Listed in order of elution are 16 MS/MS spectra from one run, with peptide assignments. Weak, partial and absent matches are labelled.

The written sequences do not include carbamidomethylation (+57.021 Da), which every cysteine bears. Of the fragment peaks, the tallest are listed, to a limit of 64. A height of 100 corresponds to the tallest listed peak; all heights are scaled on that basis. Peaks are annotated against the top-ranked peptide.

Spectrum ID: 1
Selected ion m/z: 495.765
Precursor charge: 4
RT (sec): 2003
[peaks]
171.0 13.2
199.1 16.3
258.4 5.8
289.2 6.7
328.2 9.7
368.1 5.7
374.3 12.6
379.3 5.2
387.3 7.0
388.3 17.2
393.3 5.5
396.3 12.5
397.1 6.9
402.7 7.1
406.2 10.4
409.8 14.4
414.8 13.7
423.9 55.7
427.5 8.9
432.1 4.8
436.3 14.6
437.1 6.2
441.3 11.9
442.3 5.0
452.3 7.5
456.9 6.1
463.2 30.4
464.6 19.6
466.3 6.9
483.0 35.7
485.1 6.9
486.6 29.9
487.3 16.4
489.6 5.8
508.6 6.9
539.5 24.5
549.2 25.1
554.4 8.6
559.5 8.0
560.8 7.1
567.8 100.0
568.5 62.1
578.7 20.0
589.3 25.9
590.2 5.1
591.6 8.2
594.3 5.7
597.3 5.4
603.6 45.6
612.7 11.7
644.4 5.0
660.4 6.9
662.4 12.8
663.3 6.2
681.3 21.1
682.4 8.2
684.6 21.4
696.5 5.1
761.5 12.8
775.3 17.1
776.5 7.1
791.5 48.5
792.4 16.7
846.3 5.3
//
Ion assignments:
466.3,y4
483.0,y8++
539.5,y9++
567.8,y10++
603.6,y11++
696.5,y12++
387.3,b3
589.3,b5
775.3,b6
388.3,b6++
846.3,b7
423.9,b7++
452.3,b8++
590.2,b5 isotope
776.5,b6 isotope
Proposed peptides: {"TREAMWAGITQIRPGHR": "99%"}

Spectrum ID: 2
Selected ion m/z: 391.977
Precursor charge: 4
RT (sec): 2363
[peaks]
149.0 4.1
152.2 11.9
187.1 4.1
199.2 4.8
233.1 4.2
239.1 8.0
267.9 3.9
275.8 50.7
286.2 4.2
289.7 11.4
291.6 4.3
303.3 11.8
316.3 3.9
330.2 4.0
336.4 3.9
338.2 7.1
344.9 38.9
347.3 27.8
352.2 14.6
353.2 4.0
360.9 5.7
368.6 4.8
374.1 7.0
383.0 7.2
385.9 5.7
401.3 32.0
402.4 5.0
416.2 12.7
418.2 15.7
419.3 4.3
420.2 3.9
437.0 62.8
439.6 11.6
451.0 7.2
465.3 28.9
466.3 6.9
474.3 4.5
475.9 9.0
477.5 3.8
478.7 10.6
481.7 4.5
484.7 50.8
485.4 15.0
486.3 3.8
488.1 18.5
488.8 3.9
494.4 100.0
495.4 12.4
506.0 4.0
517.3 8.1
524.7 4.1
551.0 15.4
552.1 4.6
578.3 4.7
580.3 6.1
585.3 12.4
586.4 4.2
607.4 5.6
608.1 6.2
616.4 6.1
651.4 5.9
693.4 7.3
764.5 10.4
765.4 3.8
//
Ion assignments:
303.3,y2
152.2,y2++
418.2,y3
517.3,y4
344.9,y6++
401.3,y7++
437.0,y8++
494.4,y9++
551.0,y10++
607.4,y11++
484.7,y13+++
352.2,b3
465.3,b4
578.3,b5
289.7,b5++
693.4,b6
347.3,b6++
764.5,b7
439.6,b8++
353.2,b3 isotope
419.3,y3 isotope
466.3,b4 isotope
765.4,b7 isotope
Proposed peptides: {"LTHILDALGNVDRK": "99%"}

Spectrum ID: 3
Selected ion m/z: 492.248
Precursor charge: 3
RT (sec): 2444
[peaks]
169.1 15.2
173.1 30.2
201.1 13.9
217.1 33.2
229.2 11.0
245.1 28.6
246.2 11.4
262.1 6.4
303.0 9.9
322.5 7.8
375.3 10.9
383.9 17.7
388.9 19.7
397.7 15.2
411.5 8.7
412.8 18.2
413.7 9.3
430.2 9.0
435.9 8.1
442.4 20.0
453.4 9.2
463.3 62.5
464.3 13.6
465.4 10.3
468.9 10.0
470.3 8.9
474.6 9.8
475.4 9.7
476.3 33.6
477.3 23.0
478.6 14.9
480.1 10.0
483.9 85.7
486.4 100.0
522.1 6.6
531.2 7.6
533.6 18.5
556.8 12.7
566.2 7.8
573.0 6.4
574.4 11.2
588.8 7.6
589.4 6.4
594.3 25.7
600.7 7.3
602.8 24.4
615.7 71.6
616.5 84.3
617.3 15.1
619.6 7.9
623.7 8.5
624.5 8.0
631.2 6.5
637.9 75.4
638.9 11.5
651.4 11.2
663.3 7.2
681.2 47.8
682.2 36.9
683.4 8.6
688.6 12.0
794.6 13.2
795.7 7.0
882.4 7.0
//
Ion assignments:
463.3,y4
594.3,y5
245.1,b2
794.6,b7
397.7,b7++
229.2,y2-NH3
663.3,y6-H2O
388.9,b7-H2O++
217.1,a2
615.7,y11++ or b11++
681.2,y6 or y12++
486.4,parent-H2O+++
464.3,y4 isotope
795.7,b7 isotope
Proposed peptides: {"LMTVHLVSMGCAR": "90%"}

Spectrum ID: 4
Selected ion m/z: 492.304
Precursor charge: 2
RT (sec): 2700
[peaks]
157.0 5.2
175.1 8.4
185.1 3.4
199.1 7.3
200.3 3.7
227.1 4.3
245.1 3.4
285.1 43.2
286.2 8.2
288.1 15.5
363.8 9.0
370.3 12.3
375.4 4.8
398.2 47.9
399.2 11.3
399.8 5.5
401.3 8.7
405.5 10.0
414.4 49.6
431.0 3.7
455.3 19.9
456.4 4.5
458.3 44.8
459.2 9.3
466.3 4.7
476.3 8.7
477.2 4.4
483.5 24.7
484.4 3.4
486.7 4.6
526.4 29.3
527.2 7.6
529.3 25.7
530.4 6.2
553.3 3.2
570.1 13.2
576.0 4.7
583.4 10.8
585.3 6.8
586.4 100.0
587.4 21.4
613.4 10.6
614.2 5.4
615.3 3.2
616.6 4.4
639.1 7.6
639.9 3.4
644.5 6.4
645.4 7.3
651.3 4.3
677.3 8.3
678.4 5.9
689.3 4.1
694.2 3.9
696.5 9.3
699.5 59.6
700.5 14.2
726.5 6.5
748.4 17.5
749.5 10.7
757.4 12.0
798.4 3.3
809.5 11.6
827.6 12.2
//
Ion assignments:
175.1,y1
288.1,y2
401.3,y3
458.3,y4
529.3,y5
586.4,y6
699.5,y7
827.6,y8
414.4,y8++
285.1,b3
398.2,b4
455.3,b5
526.4,b6
583.4,b7
696.5,b8
809.5,b9
370.3,a4
483.5,parent-H2O++
399.2,b4 isotope
456.4,b5 isotope
459.2,y4 isotope
530.4,y5 isotope
587.4,y6 isotope
700.5,y7 isotope
Proposed peptides: {"GVQIGAGLLR": "99%"}

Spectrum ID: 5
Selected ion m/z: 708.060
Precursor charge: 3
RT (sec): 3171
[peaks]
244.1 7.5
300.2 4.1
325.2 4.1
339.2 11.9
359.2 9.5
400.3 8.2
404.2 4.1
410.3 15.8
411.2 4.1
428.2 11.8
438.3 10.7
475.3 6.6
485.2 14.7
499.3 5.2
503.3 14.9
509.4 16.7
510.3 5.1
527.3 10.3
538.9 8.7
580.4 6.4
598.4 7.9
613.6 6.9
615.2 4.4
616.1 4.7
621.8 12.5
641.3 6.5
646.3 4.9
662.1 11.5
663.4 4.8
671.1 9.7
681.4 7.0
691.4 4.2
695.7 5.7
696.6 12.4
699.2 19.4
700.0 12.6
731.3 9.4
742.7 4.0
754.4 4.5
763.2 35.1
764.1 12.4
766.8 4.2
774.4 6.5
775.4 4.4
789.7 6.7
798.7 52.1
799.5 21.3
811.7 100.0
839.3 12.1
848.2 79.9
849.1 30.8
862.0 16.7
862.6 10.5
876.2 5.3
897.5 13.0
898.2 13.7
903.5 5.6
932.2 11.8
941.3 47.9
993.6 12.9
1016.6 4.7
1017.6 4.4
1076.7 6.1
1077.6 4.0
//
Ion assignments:
359.2,y3
1076.7,y10
538.9,y10++
662.1,y12++
763.2,y14++
798.7,y15++
848.2,y16++
897.5,y17++
941.3,y18++
428.2,b5
527.3,b6
598.4,b7
244.1,y2-H2O
932.2,y18-H2O++
410.3,b5-H2O
580.4,b7-H2O
400.3,a5
509.4,b6-H2O or y14+++
411.2,b5-H2O isotope
1077.6,y10 isotope
Proposed peptides: {"LGASVVATTM(+15.99)VPHVIASIPDK": "99%"}

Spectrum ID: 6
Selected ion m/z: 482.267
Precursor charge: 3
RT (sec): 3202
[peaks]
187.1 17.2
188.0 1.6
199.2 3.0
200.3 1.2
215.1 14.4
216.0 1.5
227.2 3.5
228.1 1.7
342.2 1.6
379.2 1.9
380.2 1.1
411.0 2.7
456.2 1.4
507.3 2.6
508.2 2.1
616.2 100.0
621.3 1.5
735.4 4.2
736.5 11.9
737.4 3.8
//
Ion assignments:
616.2,y11++
411.0,y11+++
215.1,b2
187.1,a2
Proposed peptides: {"DVPDFPKPGVVFK": "60%"}

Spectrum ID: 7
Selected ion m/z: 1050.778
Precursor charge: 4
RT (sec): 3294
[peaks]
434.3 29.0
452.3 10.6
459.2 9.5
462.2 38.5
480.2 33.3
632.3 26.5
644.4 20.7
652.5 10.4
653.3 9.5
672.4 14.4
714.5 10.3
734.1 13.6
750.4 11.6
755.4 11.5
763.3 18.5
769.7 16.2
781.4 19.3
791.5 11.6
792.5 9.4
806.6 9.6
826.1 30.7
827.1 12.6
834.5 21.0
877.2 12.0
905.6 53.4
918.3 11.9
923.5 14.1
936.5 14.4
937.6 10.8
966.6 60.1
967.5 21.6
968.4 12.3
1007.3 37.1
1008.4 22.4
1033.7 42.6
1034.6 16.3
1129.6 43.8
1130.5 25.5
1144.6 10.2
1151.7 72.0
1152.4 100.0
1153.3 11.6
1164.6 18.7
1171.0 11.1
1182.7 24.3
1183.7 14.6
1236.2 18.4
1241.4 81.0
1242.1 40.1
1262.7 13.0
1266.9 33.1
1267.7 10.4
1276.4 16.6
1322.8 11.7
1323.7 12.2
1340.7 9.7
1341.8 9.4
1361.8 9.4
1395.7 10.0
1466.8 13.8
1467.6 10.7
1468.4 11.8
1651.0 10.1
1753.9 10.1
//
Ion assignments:
459.2,y4
644.4,y6
781.4,y7
966.6,y9
1129.6,y10
1395.7,y12
1466.8,y13
734.1,y13++
1651.0,y15
826.1,y15++
1151.7,y21++
1007.3,y28+++
1171.0,y32+++
1241.4,y34+++
480.2,b5
791.5,b8
1182.7,b11
1340.7,b13
462.2,b5-H2O
672.4,b7-H2O
1164.6,b11-H2O
1753.9,b17-NH3
452.3,a5
1266.9,y11 or b24-H2O++
1323.7,y24++ or b13-NH3
967.5,y9 isotope
1130.5,y10 isotope
1183.7,b11 isotope
1341.8,b13 isotope
1467.6,y13 isotope
Proposed peptides: {"EVGGHPLTYLDSANTSQKPQVVIDAIAEHYGQHNANVAR": "90%"}

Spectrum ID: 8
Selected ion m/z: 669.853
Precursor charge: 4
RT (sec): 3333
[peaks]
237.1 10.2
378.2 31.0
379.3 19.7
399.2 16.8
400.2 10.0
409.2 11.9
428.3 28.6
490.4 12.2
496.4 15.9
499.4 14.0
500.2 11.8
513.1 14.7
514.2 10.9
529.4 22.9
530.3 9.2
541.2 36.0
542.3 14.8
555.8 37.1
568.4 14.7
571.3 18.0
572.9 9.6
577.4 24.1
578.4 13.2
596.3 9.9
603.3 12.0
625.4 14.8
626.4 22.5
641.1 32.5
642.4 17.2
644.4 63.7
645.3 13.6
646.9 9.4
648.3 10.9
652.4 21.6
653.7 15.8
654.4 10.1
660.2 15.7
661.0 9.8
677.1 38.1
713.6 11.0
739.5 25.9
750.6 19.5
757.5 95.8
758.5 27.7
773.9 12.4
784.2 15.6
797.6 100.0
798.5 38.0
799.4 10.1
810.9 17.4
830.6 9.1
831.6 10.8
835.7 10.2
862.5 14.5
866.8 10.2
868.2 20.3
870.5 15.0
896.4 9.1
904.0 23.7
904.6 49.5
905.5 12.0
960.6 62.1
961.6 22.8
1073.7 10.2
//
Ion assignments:
428.3,y4
529.4,y5
644.4,y6
757.5,y7
870.5,y8
784.2,y15++
499.4,b10++
555.8,b11++
677.1,b13++
810.9,b17++
541.2,b17+++
904.0,b18++
960.6,b19++
641.1,b19+++
626.4,y6-H2O
739.5,y7-H2O
530.3,y5 isotope
645.3,y6 isotope
758.5,y7 isotope
Proposed peptides: {"GRHTSTSAQALELPGGGWIIDTPGVR": "90%"}

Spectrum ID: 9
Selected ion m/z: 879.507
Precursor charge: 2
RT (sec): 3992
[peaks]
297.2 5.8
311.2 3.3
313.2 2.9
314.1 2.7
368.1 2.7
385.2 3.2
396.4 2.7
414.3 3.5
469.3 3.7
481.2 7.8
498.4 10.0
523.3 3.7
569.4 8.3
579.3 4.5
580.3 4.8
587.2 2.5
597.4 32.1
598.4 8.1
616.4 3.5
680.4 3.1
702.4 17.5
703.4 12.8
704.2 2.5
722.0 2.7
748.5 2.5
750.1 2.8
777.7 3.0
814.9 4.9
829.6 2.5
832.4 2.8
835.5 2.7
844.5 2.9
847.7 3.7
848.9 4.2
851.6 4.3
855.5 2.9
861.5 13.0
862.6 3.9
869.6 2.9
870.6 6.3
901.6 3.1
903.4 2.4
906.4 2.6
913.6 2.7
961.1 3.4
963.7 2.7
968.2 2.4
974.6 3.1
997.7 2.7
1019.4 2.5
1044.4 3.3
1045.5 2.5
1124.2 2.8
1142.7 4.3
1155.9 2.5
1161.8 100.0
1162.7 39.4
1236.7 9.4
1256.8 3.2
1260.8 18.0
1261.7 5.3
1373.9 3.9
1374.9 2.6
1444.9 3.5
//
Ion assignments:
1161.8,y10
1260.8,y11
1373.9,y12
1444.9,y13
385.2,b4
498.4,b5
597.4,b6
297.2,b3-NH3
569.4,a6
870.6,parent-H2O++
598.4,b6 isotope
1162.7,y10 isotope
1261.7,y11 isotope
1374.9,y12 isotope
Proposed peptides: {"KGQALVPTWLAFAVTR": "90%"}

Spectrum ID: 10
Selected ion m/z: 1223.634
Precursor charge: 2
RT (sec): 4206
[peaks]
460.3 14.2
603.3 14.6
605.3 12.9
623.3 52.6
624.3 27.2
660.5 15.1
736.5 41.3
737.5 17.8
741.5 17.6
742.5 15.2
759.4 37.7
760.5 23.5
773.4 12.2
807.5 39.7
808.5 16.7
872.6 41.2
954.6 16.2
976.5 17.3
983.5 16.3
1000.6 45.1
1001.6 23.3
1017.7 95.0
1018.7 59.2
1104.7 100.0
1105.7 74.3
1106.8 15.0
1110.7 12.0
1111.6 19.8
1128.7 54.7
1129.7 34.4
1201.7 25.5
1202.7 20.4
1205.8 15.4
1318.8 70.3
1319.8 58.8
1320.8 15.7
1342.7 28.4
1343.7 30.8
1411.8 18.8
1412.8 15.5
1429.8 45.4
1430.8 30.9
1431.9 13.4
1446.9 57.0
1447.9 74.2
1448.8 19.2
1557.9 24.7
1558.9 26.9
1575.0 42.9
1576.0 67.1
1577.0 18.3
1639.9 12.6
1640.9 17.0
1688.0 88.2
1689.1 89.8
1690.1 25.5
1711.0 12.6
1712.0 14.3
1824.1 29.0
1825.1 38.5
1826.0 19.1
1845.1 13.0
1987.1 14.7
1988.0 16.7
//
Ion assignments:
460.3,y4
623.3,y5
736.5,y6
807.5,y7
1017.7,y9
1104.7,y10
1318.8,y12
1446.9,y13
1575.0,y14
1688.0,y15
603.3,b6
660.5,b7
759.4,b8
872.6,b9
1000.6,b10
1128.7,b11
1342.7,b13
1429.8,b14
1639.9,b16
1711.0,b17
1824.1,b18
1987.1,b19
1201.7,y11-H2O
1557.9,y14-NH3
741.5,b8-H2O
983.5,b10-NH3
1110.7,b11-H2O
1111.6,b11-NH3
1411.8,b14-H2O
624.3,y5 isotope
737.5,y6 isotope
760.5,b8 isotope
808.5,y7 isotope
1001.6,b10 isotope
1018.7,y9 isotope
1105.7,y10 isotope
1129.7,b11 isotope
1319.8,y12 isotope
1430.8,b14 isotope
1558.9,y14-NH3 isotope
1689.1,y15 isotope
1712.0,b17 isotope
1825.1,b18 isotope
1988.0,b19 isotope
Proposed peptides: {"VAVMSDGVLQQVDSPLALYDTPK": "99%"}

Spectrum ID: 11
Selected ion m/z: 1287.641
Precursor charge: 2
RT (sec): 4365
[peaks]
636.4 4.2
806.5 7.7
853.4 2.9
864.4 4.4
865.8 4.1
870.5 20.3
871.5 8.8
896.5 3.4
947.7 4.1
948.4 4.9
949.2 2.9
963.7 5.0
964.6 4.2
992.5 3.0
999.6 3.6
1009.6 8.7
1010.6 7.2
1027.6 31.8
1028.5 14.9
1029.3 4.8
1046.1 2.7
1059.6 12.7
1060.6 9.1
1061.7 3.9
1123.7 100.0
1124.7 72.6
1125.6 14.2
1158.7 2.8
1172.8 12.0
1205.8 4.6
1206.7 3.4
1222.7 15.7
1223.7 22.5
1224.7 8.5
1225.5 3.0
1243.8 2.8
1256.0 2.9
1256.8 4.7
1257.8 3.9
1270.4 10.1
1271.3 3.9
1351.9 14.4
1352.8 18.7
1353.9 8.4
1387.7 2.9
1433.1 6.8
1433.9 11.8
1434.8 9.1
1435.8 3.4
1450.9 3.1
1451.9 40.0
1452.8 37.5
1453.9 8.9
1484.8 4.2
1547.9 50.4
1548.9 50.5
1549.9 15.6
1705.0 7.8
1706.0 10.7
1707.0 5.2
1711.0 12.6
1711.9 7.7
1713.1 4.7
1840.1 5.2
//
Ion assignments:
636.4,y5
870.5,y7
1123.7,y10
1222.7,y11
1351.9,y12
1450.9,y13
1547.9,y14
1711.0,y15
864.4,b8
1027.6,b9
1223.7,b11
1352.8,b12
1451.9,b13
1705.0,b16
853.4,y7-NH3
1433.9,b13-H2O
999.6,a9
1009.6,b9-H2O or y9-NH3
871.5,y7 isotope
1028.5,b9 isotope
1224.7,b11 isotope
1353.9,b12 isotope
1452.8,b13 isotope
1711.9,y15 isotope
Proposed peptides: {"AGLFLSM(+15.99)QYPVEVPGVSM(+15.99)SNFLR": "90%"}

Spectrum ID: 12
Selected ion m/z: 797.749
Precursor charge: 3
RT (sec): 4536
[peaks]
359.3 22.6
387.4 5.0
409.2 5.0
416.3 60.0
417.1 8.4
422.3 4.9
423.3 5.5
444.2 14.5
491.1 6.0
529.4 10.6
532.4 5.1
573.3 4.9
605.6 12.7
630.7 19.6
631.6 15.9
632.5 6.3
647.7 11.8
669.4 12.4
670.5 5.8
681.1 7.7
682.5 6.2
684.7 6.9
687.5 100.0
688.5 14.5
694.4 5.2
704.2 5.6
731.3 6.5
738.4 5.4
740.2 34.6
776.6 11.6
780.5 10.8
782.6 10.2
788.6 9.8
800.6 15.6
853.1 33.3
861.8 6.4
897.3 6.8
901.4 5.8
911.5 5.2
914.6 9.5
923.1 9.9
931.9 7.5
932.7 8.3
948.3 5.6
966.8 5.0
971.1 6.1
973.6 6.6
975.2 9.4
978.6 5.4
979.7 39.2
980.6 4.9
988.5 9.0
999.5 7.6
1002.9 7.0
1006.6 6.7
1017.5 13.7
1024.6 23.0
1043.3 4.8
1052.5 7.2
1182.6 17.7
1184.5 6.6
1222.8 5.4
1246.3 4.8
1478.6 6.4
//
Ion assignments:
359.3,y3
416.3,y4
529.4,y5
687.5,y7
800.6,y8
605.6,y13++
444.2,b5
1182.6,b12
1478.6,b16
740.2,b16++
853.1,b18++
988.5,b21++
1052.5,b23++
782.6,y8-H2O
923.1,b20-H2O++
979.7,b21-H2O++
417.1,y4 isotope
688.5,y7 isotope
Proposed peptides: {"GVVGMDTGSSQYPGAALLGTLGALR": "90%"}

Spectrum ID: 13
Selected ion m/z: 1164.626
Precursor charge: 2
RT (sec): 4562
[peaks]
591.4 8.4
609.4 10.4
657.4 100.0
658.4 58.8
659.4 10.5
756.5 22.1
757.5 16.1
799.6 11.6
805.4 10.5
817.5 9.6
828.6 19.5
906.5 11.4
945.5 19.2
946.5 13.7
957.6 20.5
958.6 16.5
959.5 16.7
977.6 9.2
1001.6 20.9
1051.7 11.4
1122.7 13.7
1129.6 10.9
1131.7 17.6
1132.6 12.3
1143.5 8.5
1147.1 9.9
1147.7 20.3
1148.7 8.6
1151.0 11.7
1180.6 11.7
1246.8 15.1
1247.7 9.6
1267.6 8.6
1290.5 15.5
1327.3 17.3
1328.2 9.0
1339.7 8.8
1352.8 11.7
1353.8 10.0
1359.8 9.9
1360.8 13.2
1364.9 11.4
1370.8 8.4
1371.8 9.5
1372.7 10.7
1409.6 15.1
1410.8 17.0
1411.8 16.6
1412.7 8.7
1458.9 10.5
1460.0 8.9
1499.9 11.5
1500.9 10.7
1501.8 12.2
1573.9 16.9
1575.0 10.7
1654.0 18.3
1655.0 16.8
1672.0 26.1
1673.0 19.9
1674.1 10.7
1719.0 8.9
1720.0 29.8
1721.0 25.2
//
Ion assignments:
817.5,y6
945.5,y8
1131.7,y10
1246.8,y11
1359.8,y12
1458.9,y13
1573.9,y14
957.6,y17++
799.6,y6-H2O
946.5,y8 isotope
1132.6,y10 isotope
1247.7,y11 isotope
1460.0,y13 isotope
1575.0,y14 isotope
Proposed peptides: {"STLLINLDVIDSVGAFQVMHR": "90%"}

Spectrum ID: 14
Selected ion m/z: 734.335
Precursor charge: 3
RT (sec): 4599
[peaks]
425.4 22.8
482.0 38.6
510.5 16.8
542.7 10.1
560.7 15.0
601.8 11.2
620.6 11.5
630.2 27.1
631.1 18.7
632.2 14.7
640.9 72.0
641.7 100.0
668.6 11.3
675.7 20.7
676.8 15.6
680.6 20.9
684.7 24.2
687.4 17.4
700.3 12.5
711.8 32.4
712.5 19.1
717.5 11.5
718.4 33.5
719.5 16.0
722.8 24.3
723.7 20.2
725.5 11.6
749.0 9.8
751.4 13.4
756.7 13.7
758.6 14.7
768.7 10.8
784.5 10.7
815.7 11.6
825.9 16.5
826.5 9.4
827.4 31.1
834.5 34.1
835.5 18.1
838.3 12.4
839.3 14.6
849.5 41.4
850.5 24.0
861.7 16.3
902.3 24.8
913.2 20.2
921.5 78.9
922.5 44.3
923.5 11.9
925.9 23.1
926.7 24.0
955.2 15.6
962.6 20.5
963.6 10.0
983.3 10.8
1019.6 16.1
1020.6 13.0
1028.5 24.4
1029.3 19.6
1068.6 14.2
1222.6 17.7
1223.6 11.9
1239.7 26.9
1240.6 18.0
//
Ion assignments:
687.4,y5
834.5,y6
921.5,y7
1068.6,y8
1239.7,y10
620.6,y10++
718.4,b6
849.5,b7
425.4,b7++
962.6,b8
482.0,b8++
510.5,b9++
640.9,b11++
815.7,b14++
1222.6,y10-NH3
749.0,b13-H2O++
719.5,b6 isotope
835.5,y6 isotope
850.5,b7 isotope
922.5,y7 isotope
963.6,b8 isotope
1223.6,y10-NH3 isotope
1240.6,y10 isotope
Proposed peptides: {"HGTFFQMLGNFSFDDYFK": "99%"}

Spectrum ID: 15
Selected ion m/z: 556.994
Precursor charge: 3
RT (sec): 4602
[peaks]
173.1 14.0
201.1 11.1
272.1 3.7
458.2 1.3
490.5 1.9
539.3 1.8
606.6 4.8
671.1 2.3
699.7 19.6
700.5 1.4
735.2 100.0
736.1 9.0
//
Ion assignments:
606.6,y10++
671.1,y11++
699.7,y12++
735.2,y13++
201.1,b2
272.1,b3
458.2,b5
173.1,a2
Proposed peptides: {"SLAGEVLDLVEVLRR": "90%"}

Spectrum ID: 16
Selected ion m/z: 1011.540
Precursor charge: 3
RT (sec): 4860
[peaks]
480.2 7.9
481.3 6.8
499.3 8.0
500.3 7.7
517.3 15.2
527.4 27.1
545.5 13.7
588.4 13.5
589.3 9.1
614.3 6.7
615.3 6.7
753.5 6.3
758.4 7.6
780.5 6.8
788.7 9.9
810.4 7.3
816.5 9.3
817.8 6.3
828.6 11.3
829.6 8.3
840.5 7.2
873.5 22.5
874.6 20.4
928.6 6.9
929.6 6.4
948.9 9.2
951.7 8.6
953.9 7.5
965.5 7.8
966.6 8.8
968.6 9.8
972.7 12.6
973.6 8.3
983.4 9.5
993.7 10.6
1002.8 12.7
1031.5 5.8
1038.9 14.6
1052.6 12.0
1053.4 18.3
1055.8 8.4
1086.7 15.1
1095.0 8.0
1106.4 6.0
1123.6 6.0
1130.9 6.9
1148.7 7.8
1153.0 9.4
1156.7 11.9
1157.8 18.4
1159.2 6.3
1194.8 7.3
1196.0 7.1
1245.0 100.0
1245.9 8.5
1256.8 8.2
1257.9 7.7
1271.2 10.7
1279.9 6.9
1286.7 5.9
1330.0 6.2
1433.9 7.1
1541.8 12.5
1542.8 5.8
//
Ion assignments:
753.5,y7
840.5,y8
1052.6,y10
1123.6,y11
1194.8,y12
1153.0,y23++
1245.0,y25++
1330.0,y27++
545.5,b6
828.6,b9
1055.8,b11
480.2,y4-H2O
810.4,b9-H2O
517.3,a6
928.6,a10
Proposed peptides: {"GLGFGIPSVQVDGNDVLAVAAVLSAALDHAR": "90%"}

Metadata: The sample comes from Cutibacterium granulosum DSM 20700. The protein sample was treated with trypsin for digestion. Peptides were fragmented with CID and the spectra were recorded on Orbitrap Fusion Lumos. Fragment masses are of low resolution, good to about 0.5 m/z.